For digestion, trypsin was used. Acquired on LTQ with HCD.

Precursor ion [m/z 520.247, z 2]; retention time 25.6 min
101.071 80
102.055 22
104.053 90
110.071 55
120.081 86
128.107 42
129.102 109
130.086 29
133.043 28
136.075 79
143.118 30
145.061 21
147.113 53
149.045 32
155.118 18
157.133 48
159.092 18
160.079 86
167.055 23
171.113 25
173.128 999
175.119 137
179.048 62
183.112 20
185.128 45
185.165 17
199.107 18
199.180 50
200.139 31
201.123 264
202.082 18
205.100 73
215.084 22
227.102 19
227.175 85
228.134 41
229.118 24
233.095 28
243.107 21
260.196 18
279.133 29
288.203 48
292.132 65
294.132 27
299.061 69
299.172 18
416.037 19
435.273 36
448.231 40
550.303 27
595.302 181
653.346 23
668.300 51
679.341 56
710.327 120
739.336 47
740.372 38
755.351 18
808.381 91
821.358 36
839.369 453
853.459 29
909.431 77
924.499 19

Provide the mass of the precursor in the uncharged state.
Applying (m/z − 1.00728) × 2 yields 1038.479 Da.

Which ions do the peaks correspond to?
175.119 y1 | 288.203 y2 | 448.231 y3 | 595.302 y4 | 710.327 y5 | 839.369 y6 | 201.123 b2 | 821.358 y6-H2O | 183.112 b2-H2O | 173.128 a2 | 229.118 int VE | 102.055 Imm-E | 120.081 Imm-F | 133.043 Imm-C(cam)

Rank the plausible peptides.
#1 TVEDFC(cam)IR: 99%

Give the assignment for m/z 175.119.
mz=175.119; ion=y1; description=the last residue (R), charge 1+

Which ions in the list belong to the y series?
y1, y2, y3, y4, y5 and y6.